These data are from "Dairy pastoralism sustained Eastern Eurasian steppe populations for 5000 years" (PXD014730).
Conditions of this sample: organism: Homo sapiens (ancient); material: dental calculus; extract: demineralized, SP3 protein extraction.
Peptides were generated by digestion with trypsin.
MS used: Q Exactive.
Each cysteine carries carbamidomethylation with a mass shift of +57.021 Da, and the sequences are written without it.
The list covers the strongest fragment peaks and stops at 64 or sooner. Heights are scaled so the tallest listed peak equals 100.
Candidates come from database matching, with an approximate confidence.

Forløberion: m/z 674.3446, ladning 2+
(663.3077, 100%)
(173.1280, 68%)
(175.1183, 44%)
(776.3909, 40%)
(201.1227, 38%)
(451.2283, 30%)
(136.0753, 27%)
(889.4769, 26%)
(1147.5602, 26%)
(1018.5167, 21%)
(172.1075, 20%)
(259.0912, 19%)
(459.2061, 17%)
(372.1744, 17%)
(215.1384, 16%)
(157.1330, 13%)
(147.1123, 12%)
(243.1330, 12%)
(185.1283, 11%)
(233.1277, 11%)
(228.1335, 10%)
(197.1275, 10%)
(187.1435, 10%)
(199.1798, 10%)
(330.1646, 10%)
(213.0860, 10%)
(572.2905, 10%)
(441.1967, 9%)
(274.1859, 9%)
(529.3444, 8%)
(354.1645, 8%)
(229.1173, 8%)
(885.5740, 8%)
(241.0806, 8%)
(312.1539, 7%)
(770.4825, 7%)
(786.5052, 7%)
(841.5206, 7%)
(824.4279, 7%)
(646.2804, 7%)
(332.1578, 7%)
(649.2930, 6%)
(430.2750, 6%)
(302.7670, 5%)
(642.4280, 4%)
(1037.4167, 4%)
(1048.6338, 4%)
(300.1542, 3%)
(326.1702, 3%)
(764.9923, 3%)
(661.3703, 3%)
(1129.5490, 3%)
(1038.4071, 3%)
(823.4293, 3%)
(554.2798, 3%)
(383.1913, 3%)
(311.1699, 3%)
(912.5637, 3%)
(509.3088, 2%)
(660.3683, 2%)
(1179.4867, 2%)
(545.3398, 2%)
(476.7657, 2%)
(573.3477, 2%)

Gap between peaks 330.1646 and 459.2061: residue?
The step is 129.0415; glutamate (E) has residue mass 129.0426 and matches it.

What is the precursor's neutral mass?
M = (m/z − 1.00728) × 2 = 1346.675 Da.

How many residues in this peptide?
11 residues.

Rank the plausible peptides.
SIEELIPDFER
Probability: 99%

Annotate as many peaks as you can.
173.13	a2
175.12	y1
201.12	b2
213.09	int PD
215.14	int IE-CO
241.08	int EE-H2O
243.13	int IE
259.09	int EE
312.15	b3-H2O
326.17	int IPD
330.16	b3
332.16	y5++
354.16	int IEE-H2O
372.17	int IEE
441.20	b4-H2O
451.23	y3
459.21	b4
554.28	b5-H2O
572.29	b5
646.28	y5-NH3
663.31	y5
776.39	y6
889.48	y7
1018.52	y8
1129.55	y9-H2O
1147.56	y9

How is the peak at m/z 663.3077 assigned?
At m/z 663.3077: y5, corresponding to the last 5 residues (PDFER), charge 1+.

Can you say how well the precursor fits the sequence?
The theoretical value, m/z 674.3432, yields a relative error of +2.1 ppm.

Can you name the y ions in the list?
y1, y3, y5, y6, y7, y8 and y9.